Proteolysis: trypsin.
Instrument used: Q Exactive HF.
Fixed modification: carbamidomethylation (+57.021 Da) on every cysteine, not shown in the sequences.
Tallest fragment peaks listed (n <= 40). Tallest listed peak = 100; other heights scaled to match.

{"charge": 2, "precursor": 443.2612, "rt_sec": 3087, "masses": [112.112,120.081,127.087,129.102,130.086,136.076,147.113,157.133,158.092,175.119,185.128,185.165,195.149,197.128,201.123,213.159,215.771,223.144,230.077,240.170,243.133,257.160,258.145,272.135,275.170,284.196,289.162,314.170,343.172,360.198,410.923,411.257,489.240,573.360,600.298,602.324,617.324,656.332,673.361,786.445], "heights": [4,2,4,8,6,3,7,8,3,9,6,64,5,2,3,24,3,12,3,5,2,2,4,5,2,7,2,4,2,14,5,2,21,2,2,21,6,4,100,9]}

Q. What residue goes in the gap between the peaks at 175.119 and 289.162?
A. The two peaks differ by 114.043; this matches asparagine (N), residue mass 114.043.

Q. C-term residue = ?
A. R = arginine.

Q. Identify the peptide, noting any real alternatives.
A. VIAIEANR (prob. 0.99)

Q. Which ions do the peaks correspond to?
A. y6 = 673.361, a2 = 185.165, b2 = 213.159, y4 = 489.240, y5 = 602.324, y3 = 360.198, y7 = 786.445, y1 = 175.119, int. IA-CO = 157.133, b3 = 284.196, int. IA = 185.128, y2-NH3 = 272.135, b2-H2O = 195.149, int. AIE = 314.170, y6-NH3 = 656.332, y1-NH3 = 158.092, int. IE = 243.133, y3-NH3 = 343.172, y2 = 289.162